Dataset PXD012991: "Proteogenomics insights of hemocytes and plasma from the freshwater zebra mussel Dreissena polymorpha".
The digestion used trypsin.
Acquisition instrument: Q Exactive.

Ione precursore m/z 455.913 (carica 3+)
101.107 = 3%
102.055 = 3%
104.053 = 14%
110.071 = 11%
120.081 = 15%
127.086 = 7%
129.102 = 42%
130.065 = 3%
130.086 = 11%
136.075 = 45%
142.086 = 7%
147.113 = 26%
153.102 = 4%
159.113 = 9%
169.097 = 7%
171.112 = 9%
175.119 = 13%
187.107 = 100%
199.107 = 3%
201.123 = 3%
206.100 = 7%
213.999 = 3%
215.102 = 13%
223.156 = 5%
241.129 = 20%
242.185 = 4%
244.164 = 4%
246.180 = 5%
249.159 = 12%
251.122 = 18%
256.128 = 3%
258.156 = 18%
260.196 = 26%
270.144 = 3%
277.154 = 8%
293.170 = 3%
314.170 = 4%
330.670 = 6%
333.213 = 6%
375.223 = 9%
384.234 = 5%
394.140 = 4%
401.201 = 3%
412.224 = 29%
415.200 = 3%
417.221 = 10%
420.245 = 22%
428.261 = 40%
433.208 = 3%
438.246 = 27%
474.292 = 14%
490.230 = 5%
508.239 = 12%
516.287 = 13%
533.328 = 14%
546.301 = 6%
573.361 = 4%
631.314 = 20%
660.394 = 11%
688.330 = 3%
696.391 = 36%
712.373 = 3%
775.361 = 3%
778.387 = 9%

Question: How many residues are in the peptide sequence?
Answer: Its length is 12 residues.

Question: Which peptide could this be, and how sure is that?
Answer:
- KYSEPTSVVDLK 0.99

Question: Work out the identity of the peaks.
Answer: 101.107 (a1) | 102.055 (imm(E)) | 129.102 (y1-H2O) | 130.086 (y1-NH3) | 136.075 (imm(Y)) | 147.113 (y1) | 242.185 (y2-H2O) | 260.196 (y2) | 314.170 (int(VVD)) | 375.223 (y3) | 401.201 (int(SVVD)) | 474.292 (y4) | 490.230 (b4-H2O) | 508.239 (b4) | 573.361 (y5) | 660.394 (y6) | 688.330 (b6-H2O) | 775.361 (b7-H2O)